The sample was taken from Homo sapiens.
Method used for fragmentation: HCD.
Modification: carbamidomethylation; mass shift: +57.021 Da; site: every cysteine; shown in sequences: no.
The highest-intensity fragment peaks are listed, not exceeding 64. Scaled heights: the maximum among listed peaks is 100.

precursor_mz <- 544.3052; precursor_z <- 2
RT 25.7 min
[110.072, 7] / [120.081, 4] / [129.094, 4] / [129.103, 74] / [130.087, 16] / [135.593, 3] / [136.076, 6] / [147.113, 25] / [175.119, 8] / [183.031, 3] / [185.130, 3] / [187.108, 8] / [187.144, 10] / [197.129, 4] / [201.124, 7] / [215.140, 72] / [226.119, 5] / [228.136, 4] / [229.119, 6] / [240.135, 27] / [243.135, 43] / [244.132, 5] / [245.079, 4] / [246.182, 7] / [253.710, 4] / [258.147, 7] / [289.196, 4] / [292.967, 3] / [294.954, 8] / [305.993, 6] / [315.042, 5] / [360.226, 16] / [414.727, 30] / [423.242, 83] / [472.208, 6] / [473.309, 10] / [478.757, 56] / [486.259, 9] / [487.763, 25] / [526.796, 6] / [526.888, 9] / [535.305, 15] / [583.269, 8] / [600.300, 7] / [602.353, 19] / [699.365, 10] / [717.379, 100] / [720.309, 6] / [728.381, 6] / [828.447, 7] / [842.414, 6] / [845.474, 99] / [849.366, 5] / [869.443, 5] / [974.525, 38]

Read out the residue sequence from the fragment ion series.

Since the precursor at m/z 544.3052 has charge 2+, its neutral mass is 1086.596 Da.

With water plus a proton (19.018) as the starting point, the y ladder from the C-terminus reads:
y1 147.113: +128.095 = K
y2 246.182: +99.069 = V
y3 360.226: +114.044 = N
y4 473.309: +113.083 = L/I
y5 602.353: +129.044 = E
y6 717.379: +115.026 = D
y7 845.474: +128.095 = K
y8 974.525: +129.051 = E
From the final y ion to the whole peptide (MH+): 113.08 = L/I

Take a proton (1.007) as the start and read the b series from the N-terminus:
b2 243.135: +242.128 = perhaps E + L/I, or K + N (order unknown)
b4 486.259: +243.124 = perhaps D + K, or R + S (order unknown)
b6 728.381: +242.122 = perhaps E + L/I, or K + N (order unknown)
The gap from the last b ion to the whole peptide (MH+, less water) is 341.21, which corresponds to a gap, not read here

IEKDELNVK is the matched peptide, and its calculated mass is 1086.592 Da. The mass differences alone cannot distinguish L from I.

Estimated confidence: very high, 99%
Identified fragments: y1-H2O 129.103, y1-NH3 130.087, y1 147.113, a2 215.140, LN internal 228.136, EK-H2O internal 240.135, b2 243.135, KD internal 244.132, DE internal 245.079, y2 246.182, EK internal 258.147, y3 360.226, y7-NH3++ 414.727, y7++ 423.242, DELN internal 472.208, y4 473.309, y8-H2O++ 478.757, b4 486.259, y8++ 487.763, precursor-H2O++ 535.305, y5 602.353, y6-H2O 699.365, y6 717.379, b6 728.381, y7-NH3 828.447, y7 845.474, y8 974.525